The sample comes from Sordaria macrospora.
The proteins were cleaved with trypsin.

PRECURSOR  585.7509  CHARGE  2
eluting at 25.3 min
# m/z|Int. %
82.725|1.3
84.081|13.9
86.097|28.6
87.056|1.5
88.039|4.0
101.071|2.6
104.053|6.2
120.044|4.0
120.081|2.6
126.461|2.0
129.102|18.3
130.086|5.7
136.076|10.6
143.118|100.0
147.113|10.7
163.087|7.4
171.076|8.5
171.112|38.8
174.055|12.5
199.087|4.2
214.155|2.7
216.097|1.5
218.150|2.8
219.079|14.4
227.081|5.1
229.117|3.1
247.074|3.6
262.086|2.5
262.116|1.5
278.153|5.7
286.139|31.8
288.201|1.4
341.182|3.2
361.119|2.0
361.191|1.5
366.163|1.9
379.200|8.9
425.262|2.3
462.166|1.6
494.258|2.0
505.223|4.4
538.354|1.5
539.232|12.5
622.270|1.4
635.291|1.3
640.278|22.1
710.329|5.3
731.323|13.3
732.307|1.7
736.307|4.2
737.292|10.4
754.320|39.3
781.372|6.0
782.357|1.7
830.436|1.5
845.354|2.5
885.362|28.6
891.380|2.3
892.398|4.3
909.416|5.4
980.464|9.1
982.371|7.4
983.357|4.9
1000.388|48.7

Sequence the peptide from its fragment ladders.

The precursor at m/z 585.7509, charge 2+, has a neutral mass of 1169.487 Da.

y ladder, starting at 19.018 for water plus a proton, read from the C-terminus:
y1 147.113: +128.095 = K
y2 278.153: +131.040 = M
y3 379.200: +101.047 = T
y4 539.232: +160.032 = C(+57.02)
y5 640.278: +101.046 = T
y6 754.320: +114.042 = N
y7 885.362: +131.042 = M
y8 1000.388: +115.026 = D
From the last y ion to the intact peptide (MH+): 170.11 = maybe A + V, or G + L/I; order not shown

Start at 1.007 (a proton) and follow the b series from the N-terminus:
b2 171.112: +170.105 = maybe A + V, or G + L/I; order not shown
b3 286.139: +115.027 = D

The steps fix {170.105}DMNTC[Carbamidomethyl]TMK, where a mass stands for residues that they leave open.

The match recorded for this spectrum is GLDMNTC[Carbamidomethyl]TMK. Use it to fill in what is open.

- GL: calculated 170.106, observed 170.105
Total: 1169.488 Da calculated, 1169.487 Da from the precursor.

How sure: firm, 99%
Peak assignments: 84.081 = imm(K-NH3), 86.097 = imm(L/I), 87.056 = imm(N), 88.039 = imm(D), 104.053 = imm(M), 129.102 = y1-H2O, 130.086 = y1-NH3, 143.118 = a2, 147.113 = y1, 171.112 = b2, 216.097 = internal-NT, 219.079 = internal-DM-CO, 229.117 = internal-LD, 247.074 = internal-DM, 262.086 = internal-TC[Carbamidomethyl], 278.153 = y2, 286.139 = b3, 361.119 = internal-DMN, 361.191 = y3-H2O, 379.200 = y3, 462.166 = internal-DMNT, 539.232 = y4, 622.270 = y5-H2O, 640.278 = y5, 736.307 = y6-H2O, 737.292 = y6-NH3, 754.320 = y6, 885.362 = y7, 982.371 = y8-H2O, 983.357 = y8-NH3, 1000.388 = y8